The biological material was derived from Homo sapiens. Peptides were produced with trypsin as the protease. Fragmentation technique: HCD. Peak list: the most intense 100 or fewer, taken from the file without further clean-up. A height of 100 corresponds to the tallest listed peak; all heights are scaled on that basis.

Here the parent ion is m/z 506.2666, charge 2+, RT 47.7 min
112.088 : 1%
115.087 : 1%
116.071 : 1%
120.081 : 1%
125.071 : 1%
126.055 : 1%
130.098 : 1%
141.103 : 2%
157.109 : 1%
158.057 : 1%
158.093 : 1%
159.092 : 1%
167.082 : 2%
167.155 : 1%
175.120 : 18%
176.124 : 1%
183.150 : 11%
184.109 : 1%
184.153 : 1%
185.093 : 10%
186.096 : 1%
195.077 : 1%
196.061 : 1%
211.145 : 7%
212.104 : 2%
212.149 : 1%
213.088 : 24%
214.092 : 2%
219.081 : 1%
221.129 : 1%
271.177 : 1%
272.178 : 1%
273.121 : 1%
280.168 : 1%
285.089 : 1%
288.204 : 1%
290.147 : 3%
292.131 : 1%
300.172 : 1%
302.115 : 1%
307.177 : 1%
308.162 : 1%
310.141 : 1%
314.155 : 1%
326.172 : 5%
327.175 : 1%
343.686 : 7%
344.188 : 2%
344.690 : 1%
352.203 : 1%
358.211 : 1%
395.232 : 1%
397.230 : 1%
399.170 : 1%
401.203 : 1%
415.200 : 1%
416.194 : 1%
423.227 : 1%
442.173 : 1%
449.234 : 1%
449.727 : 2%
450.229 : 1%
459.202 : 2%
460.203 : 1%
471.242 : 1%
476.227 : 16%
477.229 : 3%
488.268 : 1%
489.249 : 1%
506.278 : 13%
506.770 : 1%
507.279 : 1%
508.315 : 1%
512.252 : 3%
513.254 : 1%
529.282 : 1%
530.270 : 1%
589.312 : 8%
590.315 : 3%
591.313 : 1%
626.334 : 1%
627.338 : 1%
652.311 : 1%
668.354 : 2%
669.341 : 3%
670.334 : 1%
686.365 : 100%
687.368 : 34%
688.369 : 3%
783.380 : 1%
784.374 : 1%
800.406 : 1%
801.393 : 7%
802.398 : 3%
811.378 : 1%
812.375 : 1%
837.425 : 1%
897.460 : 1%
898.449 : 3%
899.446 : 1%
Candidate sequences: {"LPN[Deamidated]PLWDR": 0.99}
Molecular formula: C47H70N12O13
Calculated monoisotopic mass: 1010.5185 Da
Precursor mass error: +0.1 ppm
From protein: LBH domain-containing protein 1 (LBHD1, Q9BQE6)
Protein's organism: Homo sapiens
Order taken from the database: none
Annotation: 112.088 = imm R-17 | 157.109 = y1-18 | 158.093 = y1-17 | 159.092 = imm W | 175.120 = y1 | 176.124 = y1 M+1 | 183.150 = a2 | 184.153 = a2 M+1 | 185.093 = internal PN[Deamidated]-28 | 186.096 = internal PN[Deamidated]-28 M+1 | 211.145 = b2 | 212.149 = b2 M+1 | 213.088 = internal PN[Deamidated] | 214.092 = internal PN[Deamidated] M+1 | 272.178 = internal LW-28 | 273.121 = y2-17 | 290.147 = y2 | 300.172 = internal LW | 302.115 = internal WD | 308.162 = b3-18 | 310.141 = internal PN[Deamidated]P | 326.172 = b3 | 327.175 = b3 M+1 | 343.686 = y5(2+) | 344.188 = y5(2+) M+1 | 344.690 = y5(2+) M+2 | 395.232 = a4 | 401.203 = y6(2+) | 415.200 = internal LWD | 423.227 = b4 | 449.727 = y7(2+) | 450.229 = y7(2+) M+1 | 459.202 = y3-17 | 460.203 = y3-17 M+1 | 476.227 = y3 | 477.229 = y3 M+1 | 512.252 = internal N[Deamidated]PLW | 513.254 = internal N[Deamidated]PLW M+1 | 589.312 = y4 | 590.315 = y4 M+1 | 591.313 = y4 M+2 | 668.354 = y5-18 | 669.341 = y5-17 | 686.365 = y5 | 687.368 = y5 M+1 | 688.369 = y5 M+2 | 783.380 = y6-18 | 784.374 = y6-17 | 801.393 = y6 | 802.398 = y6 M+1 | 837.425 = b7 | 898.449 = y7 | 899.446 = y7 M+1